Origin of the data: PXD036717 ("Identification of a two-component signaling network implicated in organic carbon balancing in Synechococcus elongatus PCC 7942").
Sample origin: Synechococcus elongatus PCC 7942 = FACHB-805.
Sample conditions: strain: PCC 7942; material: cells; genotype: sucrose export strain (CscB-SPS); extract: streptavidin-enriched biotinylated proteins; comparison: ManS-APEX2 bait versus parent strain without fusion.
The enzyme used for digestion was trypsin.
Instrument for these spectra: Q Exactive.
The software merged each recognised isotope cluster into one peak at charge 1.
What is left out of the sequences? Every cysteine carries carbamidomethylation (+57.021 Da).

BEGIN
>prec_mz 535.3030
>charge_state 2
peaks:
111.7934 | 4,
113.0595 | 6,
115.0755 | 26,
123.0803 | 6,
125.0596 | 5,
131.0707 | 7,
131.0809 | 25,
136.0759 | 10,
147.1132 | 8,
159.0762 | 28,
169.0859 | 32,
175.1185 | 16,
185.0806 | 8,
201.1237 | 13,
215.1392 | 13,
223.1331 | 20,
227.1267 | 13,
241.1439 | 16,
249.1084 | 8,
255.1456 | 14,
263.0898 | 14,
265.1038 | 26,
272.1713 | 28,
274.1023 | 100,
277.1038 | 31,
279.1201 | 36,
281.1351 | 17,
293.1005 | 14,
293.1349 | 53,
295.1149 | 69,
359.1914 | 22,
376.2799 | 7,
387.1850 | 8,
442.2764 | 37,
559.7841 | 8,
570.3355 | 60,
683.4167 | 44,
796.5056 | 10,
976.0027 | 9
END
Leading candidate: TGDIIQGLPR
Probability correct: 99%
Alternatives: none found
Modified residues: none; Chemical formula: C46H80N14O15; Precursor mass error: -1.2 ppm; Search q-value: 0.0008; Order taken from the database: T1-G2, G7-L8
Marked peaks: 131.0809 (a2); 159.0762 (b2); 175.1185 (y1); 255.1456 (y2-NH3); 272.1713 (y2); 274.1023 (b3); 359.1914 (a4); 387.1850 (b4); 442.2764 (y4); 570.3355 (y5); 683.4167 (y6); 796.5056 (y7)